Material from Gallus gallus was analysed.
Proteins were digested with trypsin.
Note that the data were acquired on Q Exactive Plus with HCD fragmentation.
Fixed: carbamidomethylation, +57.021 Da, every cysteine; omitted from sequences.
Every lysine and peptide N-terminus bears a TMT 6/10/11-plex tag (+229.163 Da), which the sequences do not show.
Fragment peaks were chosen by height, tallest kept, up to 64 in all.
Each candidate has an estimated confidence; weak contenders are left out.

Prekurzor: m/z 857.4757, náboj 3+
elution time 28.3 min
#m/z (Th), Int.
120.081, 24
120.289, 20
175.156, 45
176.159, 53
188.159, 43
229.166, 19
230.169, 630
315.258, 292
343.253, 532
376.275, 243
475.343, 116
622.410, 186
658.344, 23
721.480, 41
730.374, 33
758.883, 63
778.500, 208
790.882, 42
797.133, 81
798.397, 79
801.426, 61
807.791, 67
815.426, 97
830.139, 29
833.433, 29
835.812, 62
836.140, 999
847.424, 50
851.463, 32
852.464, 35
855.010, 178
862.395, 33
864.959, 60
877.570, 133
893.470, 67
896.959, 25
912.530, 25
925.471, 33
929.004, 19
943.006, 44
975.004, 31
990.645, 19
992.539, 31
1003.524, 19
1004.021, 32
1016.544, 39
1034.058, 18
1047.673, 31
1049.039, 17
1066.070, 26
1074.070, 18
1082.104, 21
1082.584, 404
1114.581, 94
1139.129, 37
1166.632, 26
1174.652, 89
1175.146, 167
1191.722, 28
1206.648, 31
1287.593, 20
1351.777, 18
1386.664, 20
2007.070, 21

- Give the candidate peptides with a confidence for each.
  {"LPM[Oxidation]CDKCGSGIVGVFVK": "99%"}

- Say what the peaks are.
  120.081,F immonium
230.169,tag ion
315.258,a1
343.253,b1
376.275,y1
475.343,y2
622.410,y3
721.480,y4
778.500,y5
790.882,b10^2+
798.397,b5-CH4SO
836.140,prec-CH4SO^3+
847.424,b11^2+
851.463,prec-H2O^3+
855.010,y12^2+
862.395,b5
877.570,y6
896.959,b12^2+
912.530,y13^2+
925.471,b13^2+
975.004,b14^2+
990.645,y7
992.539,y14^2+
1047.673,y8
1082.584,y16-CH4SO^2+
1114.581,y16^2+
1191.722,y10

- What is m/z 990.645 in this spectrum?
  The ion y7 gives the peak at m/z 990.645; it corresponds to the last 7 residues (IVGVFVK), charge 1+.